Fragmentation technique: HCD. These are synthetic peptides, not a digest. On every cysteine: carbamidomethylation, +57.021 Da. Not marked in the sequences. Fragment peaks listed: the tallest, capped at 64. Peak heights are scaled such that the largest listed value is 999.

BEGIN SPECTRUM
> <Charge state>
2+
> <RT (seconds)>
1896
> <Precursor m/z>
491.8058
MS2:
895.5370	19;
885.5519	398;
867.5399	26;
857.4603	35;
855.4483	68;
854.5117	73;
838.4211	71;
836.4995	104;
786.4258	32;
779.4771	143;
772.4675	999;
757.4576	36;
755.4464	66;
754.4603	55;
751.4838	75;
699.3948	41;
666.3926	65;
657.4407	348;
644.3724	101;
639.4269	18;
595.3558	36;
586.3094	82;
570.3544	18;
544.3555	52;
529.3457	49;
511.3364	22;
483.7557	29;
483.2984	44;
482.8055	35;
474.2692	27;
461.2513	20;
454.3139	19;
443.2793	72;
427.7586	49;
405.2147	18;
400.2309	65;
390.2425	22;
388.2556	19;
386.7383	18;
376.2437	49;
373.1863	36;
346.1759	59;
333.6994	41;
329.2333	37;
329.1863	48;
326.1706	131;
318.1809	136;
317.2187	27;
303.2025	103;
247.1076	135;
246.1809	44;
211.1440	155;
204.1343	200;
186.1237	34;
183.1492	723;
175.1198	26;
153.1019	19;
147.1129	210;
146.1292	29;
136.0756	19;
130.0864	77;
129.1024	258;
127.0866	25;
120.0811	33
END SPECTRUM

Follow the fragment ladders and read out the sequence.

A precursor at m/z 491.8058 with charge 2+ means a neutral mass of 981.597 Da.

Beginning at water plus a proton (19.018), read the y ions from the C-terminus:
y1 147.1129: +128.0951 = K
y2 204.1343: +57.0214 = G
y3 317.2187: +113.0844 = L/I
y4 388.2556: +71.0369 = A
y5 544.3555: +156.0999 = R
y6 657.4407: +113.0852 = L/I
y7 772.4675: +115.0268 = D
y8 885.5519: +113.0844 = L/I
Spacing between the final y ion and MH+: 97.05 = P

b series | from N-terminus | start H+ (1.007):
b2 211.1440: +210.1367 = maybe L/I + P; order not shown
b3 326.1706: +115.0266 = D
b5 595.3558: +269.1852 = maybe L/I + R; order not shown
b6 666.3926: +71.0368 = A
b7 779.4771: +113.0845 = L/I
b8 836.4995: +57.0224 = G
Delta (MH+ - H2O - last b): 128.09 = K

Match: PIDLRAIGK, calculated mass 981.597 Da. The mass differences alone cannot distinguish L from I.

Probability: 99%
Assignments: y1-H2O 129.1024, y1-NH3 130.0864, y1 147.1129, a2 183.1492, y2-H2O 186.1237, y2 204.1343, b2 211.1440, y3 317.2187, b3 326.1706, b6^2 333.6994, y7^2 386.7383, y4 388.2556, b7^2 390.2425, y8^2 443.2793, internal LRAI 454.3139, precursor-H2O^2 482.8055, y5 544.3555, b5 595.3558, y6 657.4407, b6 666.3926, a7 751.4838, y7-H2O 754.4603, y7-NH3 755.4464, y7 772.4675, b7 779.4771, b8 836.4995, y8-H2O 867.5399, y8 885.5519